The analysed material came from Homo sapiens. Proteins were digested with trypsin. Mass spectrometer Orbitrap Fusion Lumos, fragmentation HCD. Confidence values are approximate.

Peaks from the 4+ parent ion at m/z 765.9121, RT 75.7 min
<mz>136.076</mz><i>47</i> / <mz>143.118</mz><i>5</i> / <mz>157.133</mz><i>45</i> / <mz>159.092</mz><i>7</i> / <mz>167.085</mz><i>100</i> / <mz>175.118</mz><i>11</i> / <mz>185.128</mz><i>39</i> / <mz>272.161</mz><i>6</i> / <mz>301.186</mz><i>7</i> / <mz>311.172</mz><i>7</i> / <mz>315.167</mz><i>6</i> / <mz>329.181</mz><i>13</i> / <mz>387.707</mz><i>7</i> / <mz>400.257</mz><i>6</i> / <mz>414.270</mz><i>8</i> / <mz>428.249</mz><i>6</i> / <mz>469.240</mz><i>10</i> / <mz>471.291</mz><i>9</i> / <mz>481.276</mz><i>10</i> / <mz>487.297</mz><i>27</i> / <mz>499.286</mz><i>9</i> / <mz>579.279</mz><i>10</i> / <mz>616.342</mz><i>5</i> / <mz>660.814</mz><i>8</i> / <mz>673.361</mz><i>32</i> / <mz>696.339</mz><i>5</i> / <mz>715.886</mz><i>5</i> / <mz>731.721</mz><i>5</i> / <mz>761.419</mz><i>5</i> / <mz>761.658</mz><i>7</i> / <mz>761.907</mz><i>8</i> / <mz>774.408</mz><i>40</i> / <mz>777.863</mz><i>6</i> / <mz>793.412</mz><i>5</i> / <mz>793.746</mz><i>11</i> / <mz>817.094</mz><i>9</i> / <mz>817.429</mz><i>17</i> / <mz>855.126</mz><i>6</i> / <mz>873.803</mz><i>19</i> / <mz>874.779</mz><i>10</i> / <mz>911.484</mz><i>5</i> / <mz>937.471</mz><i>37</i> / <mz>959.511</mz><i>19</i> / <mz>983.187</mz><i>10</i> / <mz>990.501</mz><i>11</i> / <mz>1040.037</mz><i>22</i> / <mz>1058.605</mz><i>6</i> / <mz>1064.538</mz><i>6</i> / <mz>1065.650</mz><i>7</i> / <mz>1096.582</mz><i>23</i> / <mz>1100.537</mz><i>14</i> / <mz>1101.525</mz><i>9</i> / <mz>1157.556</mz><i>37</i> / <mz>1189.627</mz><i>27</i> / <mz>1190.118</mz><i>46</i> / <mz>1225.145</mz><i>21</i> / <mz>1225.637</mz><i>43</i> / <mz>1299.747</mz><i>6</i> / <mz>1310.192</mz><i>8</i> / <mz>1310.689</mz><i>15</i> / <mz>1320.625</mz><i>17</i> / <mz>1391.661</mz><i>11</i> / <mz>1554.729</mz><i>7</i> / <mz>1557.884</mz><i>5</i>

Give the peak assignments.
175.118 (y_1+); 487.297 (y_4+); 616.342 (y_5+); 673.361 (y_6+); 774.408 (y_7+); 387.707 (y_7++); 937.471 (y_8+); 469.240 (y_8++); 1100.537 (y_9+); 1157.556 (y_10+); 579.279 (y_10++); 1320.625 (y_11+); 660.814 (y_11++); 1391.661 (y_12+); 696.339 (y_12++); 1554.729 (y_13+); 777.863 (y_13++); 990.501 (y_17++); 1040.037 (y_18++); 1096.582 (y_19++); 1189.627 (y_20++); 793.412 (y_20+++); 1225.145 (y_21++); 817.094 (y_21+++); 1310.192 (y_23++); 873.803 (y_23+++); 911.484 (y_24+++); 959.511 (y_26+++); 983.187 (y_27+++); 185.128 (b_2+); 272.161 (b_3+); 329.181 (b_4+); 499.286 (b_6+); 311.172 (b_4-H2O+); 481.276 (b_6-H2O+); 157.133 (a_2+); 301.186 (a_4+); 471.291 (a_6+); 761.419 (parent-H2O++++); 761.658 (parent-NH3++++); 315.167 (SGLG internal); 136.076 (immonium Y); 159.092 (immonium W); 761.907 (parent-NH3++++ iso1); 793.746 (y_20+++ iso1); 817.429 (y_21+++ iso1); 1190.118 (y_20++ iso1); 1225.637 (y_21++ iso1); 1310.689 (y_23++ iso1)

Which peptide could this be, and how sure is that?
IASGLGLAWIVGRVLYAYGYYTGEPSKR (firm, 99%)

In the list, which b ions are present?
b2, b3, b4 and b6.